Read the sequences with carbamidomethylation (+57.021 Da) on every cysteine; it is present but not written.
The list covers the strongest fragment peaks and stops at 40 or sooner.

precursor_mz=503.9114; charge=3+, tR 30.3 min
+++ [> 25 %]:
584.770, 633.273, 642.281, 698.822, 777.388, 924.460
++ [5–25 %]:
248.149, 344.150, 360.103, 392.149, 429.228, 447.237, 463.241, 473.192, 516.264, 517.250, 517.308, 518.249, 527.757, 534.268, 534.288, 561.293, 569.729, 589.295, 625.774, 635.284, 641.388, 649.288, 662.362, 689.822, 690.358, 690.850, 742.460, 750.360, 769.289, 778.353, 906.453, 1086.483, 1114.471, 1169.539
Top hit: ILDDEFDKSYHK
P(correct): 99%
Modified residues: none
Chemical formula: C68H100N16O23
Theoretical neutral mass: 1508.7147 Da
Error: -1.6 ppm
Explained intensity: 69%
Residues the ladder does not order: D4-E5, Y10-K12
Explained peaks: 447.237 is y3 +YHK; 534.268 is y4 +S; 662.362 is y5 +K; 777.388 is y6 +D; 924.460 is y7 +F; 584.770 is y9 2+ +DE; 642.281 is y10 2+ +D; 698.822 is y11 2+ +L; 429.228 is y3-H2O; 516.264 is y4-H2O; 906.453 is y7-H2O; 518.249 is y8-H2O 2+; 633.273 is y10-H2O 2+; 689.822 is y11-H2O 2+; 360.103 is internal DDE; 473.192 is internal LDDE

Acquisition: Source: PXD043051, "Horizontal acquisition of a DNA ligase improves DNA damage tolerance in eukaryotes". Organism of origin: Adineta vaga. Bdelloid rotifer Adineta vaga was exposed to X-ray radiation and its soluble proteome was compared with non-irradiated animals at several times after irradiation. The aim was to find proteins induced by ionizing radiation, such as a horizontally acquired DNA ligase. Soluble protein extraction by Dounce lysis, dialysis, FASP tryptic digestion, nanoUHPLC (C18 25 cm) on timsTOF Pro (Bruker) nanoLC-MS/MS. Proteolytic enzyme: trypsin. Recorded on timsTOF Pro.